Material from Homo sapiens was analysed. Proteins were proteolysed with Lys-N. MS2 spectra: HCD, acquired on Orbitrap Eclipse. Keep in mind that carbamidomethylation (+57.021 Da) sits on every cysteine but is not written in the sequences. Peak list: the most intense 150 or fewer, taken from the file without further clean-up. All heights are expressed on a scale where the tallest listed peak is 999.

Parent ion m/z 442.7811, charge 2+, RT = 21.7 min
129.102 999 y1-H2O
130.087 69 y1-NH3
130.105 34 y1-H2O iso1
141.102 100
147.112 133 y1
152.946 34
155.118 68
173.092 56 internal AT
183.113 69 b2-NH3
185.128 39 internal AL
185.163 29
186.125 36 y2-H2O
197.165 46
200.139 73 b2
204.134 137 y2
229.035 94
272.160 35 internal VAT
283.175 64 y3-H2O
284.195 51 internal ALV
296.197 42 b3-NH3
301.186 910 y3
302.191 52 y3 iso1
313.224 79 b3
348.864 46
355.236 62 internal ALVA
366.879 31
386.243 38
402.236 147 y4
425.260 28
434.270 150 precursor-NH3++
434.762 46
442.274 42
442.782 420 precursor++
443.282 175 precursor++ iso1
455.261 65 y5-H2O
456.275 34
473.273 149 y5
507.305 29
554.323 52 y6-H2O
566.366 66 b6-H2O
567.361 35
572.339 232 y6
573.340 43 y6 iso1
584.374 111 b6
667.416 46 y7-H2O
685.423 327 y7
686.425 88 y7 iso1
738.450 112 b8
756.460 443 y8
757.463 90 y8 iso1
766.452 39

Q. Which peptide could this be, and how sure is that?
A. KALVATPGK
Confidence: near certain